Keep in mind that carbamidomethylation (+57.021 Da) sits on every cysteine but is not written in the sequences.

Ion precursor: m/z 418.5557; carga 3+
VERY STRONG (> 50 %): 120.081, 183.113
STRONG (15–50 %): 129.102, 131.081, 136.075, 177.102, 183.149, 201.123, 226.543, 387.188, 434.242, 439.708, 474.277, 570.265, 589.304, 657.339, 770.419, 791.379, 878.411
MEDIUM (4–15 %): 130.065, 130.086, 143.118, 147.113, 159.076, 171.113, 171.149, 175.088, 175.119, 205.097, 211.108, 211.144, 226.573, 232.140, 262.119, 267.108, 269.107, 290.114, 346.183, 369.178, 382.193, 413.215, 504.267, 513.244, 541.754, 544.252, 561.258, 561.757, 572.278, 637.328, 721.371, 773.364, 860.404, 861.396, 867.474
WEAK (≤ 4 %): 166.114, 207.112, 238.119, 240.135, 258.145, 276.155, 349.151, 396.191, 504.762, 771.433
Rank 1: EVGTPLIMHEK
Probability: 99%
Modifications: none | Molecular formula: C55H92N14O17S | Theoretical neutral mass: 1252.6486 Da | Precursor mass error: -2.6 ppm | Intensity explained: 27% | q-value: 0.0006 | Protein match: Threonine--tRNA ligase (thrS, H9UC13) | Protein positions: 295-305
Interpreted peaks: y1-H2O (129.102); y1-NH3 (130.086); y1 (147.113); a2 (201.123); y3++ (207.112); b2-H2O (211.108); a3 (258.145); y2 (276.155); b4-H2O (369.178); internal-IMH (382.193); b4 (387.188); y3-NH3 (396.191); y3 (413.215); y7++ (434.242); y9-H2O++ (504.267); y9-NH3++ (504.762); y4 (544.252); y5 (657.339); internal-PLIMHE (721.371); y6 (770.419); y7 (867.474)

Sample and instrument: Origin (species): Fervidobacterium pennivorans DSM 9078. Experimental condition: strain: DSM 9078; genome: CP003260. Protease: trypsin. Acquisition was done on Orbitrap Exploris 480.